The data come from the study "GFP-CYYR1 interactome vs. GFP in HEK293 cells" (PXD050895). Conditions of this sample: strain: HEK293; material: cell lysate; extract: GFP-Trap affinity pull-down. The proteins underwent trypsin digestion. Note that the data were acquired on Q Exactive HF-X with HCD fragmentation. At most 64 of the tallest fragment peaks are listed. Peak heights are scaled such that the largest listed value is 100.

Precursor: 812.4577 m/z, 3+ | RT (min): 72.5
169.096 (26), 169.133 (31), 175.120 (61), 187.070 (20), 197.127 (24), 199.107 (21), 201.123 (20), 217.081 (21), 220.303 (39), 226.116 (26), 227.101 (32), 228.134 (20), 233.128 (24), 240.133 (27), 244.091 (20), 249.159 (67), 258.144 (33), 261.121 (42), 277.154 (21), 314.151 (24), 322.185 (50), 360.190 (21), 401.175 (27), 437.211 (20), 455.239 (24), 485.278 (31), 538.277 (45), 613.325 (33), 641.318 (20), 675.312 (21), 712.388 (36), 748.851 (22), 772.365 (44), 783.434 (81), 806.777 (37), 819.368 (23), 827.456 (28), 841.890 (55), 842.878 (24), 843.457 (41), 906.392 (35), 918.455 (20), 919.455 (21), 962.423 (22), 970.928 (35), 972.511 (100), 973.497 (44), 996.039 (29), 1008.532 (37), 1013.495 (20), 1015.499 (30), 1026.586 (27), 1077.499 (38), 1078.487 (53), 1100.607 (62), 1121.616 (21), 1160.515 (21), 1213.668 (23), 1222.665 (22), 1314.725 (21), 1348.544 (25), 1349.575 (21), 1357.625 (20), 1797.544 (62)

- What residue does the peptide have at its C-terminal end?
  Arginine, written R.

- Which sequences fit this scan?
  REDLVVAPAGITLKEANEILQR (99%)

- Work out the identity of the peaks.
  175.120 y1, 843.457 y7, 972.511 y8, 1100.607 y9, 1213.668 y10, 1314.725 y11, 401.175 b3, 613.325 b5, 712.388 b6, 783.434 b7, 1008.532 b10, 1121.616 b11, 1222.665 b12, 806.777 parent-17^3, 226.116 internal PAG, 240.133 internal APA

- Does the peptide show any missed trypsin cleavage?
  The peptide has 2, after R1 and K14.